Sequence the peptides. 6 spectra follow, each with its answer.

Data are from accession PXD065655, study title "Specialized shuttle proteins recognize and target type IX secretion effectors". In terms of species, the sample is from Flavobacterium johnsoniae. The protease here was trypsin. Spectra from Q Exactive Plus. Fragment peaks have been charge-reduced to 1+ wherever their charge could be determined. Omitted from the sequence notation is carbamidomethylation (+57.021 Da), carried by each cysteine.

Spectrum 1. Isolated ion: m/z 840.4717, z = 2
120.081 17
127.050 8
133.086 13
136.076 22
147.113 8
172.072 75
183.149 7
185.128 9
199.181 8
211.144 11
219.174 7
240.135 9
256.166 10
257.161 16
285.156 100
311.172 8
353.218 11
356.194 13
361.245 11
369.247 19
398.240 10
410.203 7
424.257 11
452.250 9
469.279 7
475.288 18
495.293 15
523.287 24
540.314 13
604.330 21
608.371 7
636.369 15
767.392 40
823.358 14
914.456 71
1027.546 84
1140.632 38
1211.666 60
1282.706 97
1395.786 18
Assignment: GNLIAAILFYENTLK
P(correct): 0.99
Mass error: -0.3 ppm
Intensity explained: 84%
Ion assignments: 120.081 immonium F | 136.076 immonium Y | 147.113 y1 | 172.072 b2 | 185.128 internal IA | 256.166 internal IAA | 257.161 a3 | 285.156 b3 | 361.245 y3 | 369.247 internal LIAA | 398.240 b4 | 452.250 b5-NH3 | 469.279 b5 | 475.288 y4 | 523.287 b6-NH3 | 540.314 b6 | 604.330 y5 | 636.369 b7-NH3 | 767.392 y6 | 914.456 y7 | 1027.546 y8 | 1140.632 y9 | 1211.666 y10 | 1282.706 y11 | 1395.786 y12

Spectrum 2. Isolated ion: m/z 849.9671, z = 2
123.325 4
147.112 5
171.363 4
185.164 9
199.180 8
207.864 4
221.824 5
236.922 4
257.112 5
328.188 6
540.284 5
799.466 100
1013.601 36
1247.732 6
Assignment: VLDDSGVTIPGANVTLK
P(correct): 0.90
Mass error: -0.2 ppm
Intensity explained: 77%
Protein's organism: Flavobacterium johnsoniae
Ion assignments: 147.112 y1 | 185.164 a2 | 328.188 b3 | 799.466 y8 | 1013.601 y10

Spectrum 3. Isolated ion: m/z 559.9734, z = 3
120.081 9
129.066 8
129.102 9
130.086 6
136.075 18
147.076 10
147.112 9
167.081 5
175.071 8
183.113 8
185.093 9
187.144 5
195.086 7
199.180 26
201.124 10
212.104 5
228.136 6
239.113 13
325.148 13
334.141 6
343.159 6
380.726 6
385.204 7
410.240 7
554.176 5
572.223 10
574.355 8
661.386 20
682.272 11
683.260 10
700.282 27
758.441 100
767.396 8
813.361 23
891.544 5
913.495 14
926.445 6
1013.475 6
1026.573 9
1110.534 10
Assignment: EVNITYSLPSSLVQK
P(correct): 0.90
Mass error: -0.1 ppm
Intensity explained: 42%
Protein's organism: Flavobacterium johnsoniae
Ion assignments: 129.102 y1-H2O | 130.086 y1-NH3 | 136.075 immonium Y | 147.112 y1 | 201.124 a2 | 325.148 b3-H2O | 343.159 b3 | 385.204 internal SLPS | 574.355 y5 | 661.386 y6 | 758.441 y7

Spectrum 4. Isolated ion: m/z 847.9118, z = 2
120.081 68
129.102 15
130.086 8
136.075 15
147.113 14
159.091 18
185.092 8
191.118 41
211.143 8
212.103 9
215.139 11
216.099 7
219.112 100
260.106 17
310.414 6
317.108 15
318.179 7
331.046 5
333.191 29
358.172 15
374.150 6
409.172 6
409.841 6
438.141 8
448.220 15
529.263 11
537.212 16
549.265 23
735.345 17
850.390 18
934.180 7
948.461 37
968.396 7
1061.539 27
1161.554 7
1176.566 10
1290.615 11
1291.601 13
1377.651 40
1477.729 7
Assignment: FAVSNDLVNWTDWK
P(correct): 0.99
Mass error: -0.6 ppm
Intensity explained: 70%
Protein's organism: Flavobacterium johnsoniae
Ion assignments: 120.081 immonium F | 129.102 y1-H2O | 130.086 y1-NH3 | 147.113 y1 | 159.091 immonium W | 191.118 a2 | 219.112 b2 | 317.108 internal SND | 318.179 b3 | 333.191 y2 | 448.220 y3 | 549.265 y4 | 735.345 y5 | 948.461 y7 | 1061.539 y8 | 1176.566 y9 | 1290.615 y10 | 1377.651 y11

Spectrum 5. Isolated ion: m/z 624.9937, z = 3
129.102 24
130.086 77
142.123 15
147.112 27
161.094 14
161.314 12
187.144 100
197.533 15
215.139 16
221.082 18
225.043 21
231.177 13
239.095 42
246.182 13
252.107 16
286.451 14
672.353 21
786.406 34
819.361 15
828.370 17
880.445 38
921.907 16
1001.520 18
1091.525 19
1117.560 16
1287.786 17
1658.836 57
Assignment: LTSDLNLDKNQQEQVK
P(correct): 0.90
Mass error: +0.2 ppm
Intensity explained: 58%
Protein's organism: Flavobacterium johnsoniae
Ion assignments: 129.102 y1-H2O | 130.086 y1-NH3 | 147.112 y1 | 187.144 a2 | 215.139 b2 | 246.182 y2 | 672.353 y11^2 | 786.406 y13^2 | 880.445 y15^2 | 1658.836 y14

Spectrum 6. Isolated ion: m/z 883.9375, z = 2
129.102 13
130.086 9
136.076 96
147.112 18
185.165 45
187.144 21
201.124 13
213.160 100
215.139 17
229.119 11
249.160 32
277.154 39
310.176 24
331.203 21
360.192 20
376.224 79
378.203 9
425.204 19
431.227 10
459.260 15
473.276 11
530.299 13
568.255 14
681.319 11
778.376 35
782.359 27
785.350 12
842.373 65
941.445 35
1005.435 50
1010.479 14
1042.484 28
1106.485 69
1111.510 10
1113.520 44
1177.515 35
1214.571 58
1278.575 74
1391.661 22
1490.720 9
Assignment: VLYLTATYGNM[Oxidation]VDYK
P(correct): 0.99
Mass error: +0.4 ppm
Intensity explained: 84%
Ion assignments: 129.102 y1-H2O | 130.086 y1-NH3 | 136.076 immonium Y | 147.112 y1 | 185.165 a2 | 187.144 internal LT-CO | 213.160 b2 | 215.139 internal LT | 249.160 internal LY-CO | 277.154 internal LY | 310.176 y2 | 360.192 internal YLT-H2O | 376.224 b3 | 378.203 internal YLT | 425.204 y3 | 778.376 y7-CH4SO | 785.350 y6 | 842.373 y7 | 1005.435 y8 | 1042.484 y9-CH4SO | 1106.485 y9 | 1113.520 y10-CH4SO | 1177.515 y10 | 1214.571 y11-CH4SO | 1278.575 y11 | 1391.661 y12 | 1490.720 y13-CH4SO